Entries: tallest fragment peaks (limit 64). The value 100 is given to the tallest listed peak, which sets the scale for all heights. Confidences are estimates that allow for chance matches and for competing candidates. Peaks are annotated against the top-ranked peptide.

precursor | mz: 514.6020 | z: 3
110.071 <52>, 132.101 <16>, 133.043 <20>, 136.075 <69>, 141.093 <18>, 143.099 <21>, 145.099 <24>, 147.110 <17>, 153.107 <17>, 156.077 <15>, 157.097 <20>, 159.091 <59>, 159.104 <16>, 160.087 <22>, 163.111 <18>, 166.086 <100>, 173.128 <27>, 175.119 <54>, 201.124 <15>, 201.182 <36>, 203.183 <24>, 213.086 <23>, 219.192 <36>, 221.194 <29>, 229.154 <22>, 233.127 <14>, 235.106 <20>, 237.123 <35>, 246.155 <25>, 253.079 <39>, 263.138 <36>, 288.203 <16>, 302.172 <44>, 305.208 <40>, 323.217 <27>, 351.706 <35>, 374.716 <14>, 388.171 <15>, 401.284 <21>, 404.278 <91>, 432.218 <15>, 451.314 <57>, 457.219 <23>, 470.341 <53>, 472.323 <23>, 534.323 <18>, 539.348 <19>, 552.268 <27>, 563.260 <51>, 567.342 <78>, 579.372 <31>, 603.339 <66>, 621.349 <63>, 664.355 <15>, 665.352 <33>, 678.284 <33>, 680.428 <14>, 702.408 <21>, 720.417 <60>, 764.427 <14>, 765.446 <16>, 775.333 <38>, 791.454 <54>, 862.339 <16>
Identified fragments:
  136.075 imm. Y
  175.119 y1
  246.155 y2
  388.171 y7^2+
  404.278 b1
  432.218 y4
  539.348 a2
  563.260 y5
  567.342 b2
  678.284 y6
  680.428 b3
  775.333 y7
Candidate sequences:
1) (+304.21)-VYISPDMGEAR | 99%
Error: -1.3 ppm; Share of listed intensity explained: 24%; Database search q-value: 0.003; Protein match: Putative filamin-A isoform X4 (C7M84_021889, A0A3R7Q393); Precursor neutral mass: 1540.784 Da; Order taken from the database: G8-E9

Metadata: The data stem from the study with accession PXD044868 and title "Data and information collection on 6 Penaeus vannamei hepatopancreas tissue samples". Organism of origin: Penaeus vannamei. Sample conditions: material: hepatopancreas; treatment: white spot syndrome virus infection; time: 12 h post infection. Digest: trypsin. Acquisition was done on Q Exactive HF.